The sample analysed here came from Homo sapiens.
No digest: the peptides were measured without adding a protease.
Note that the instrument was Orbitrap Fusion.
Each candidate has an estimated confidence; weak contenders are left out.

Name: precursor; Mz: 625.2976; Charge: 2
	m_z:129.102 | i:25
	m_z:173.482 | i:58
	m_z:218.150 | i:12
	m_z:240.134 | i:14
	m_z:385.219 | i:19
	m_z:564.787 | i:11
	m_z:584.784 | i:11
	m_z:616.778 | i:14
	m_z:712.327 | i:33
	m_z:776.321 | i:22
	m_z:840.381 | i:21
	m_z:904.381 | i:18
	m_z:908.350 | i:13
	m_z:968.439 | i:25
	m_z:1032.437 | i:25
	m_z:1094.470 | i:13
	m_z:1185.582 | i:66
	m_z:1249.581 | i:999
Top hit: RLDEM(ox)DQQKA (very likely, 90%)
Formula: C49H84N16O20S
Theoretical neutral mass: 1248.5769 Da
Precursor error: +3.0 ppm
Bonds covered: 4 of 9
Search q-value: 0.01
Source protein: Epidermal growth factor receptor substrate 15-like 1 (EPS15L1, Q9UBC2)
Species: Homo sapiens
Neutral mass: 1248.581 Da
Residues whose order the peaks leave open: R1-D3, E4-D6, K9-A10
Annotation:
	m_z:129.102 | i:25 | ann:n/a
	m_z:173.482 | i:58 | ann:n/a
	m_z:218.150 | i:12 | ann:y2
	m_z:240.134 | i:14 | ann:n/a
	m_z:385.219 | i:19 | ann:b3
	m_z:564.787 | i:11 | ann:n/a
	m_z:584.784 | i:11 | ann:n/a
	m_z:616.778 | i:14 | ann:prec-NH3++
	m_z:712.327 | i:33 | ann:b6-CH4SO
	m_z:776.321 | i:22 | ann:b6
	m_z:840.381 | i:21 | ann:b7-CH4SO
	m_z:904.381 | i:18 | ann:b7
	m_z:908.350 | i:13 | ann:n/a
	m_z:968.439 | i:25 | ann:b8-CH4SO
	m_z:1032.437 | i:25 | ann:b8
	m_z:1094.470 | i:13 | ann:n/a
	m_z:1185.582 | i:66 | ann:n/a
	m_z:1249.581 | i:999 | ann:prec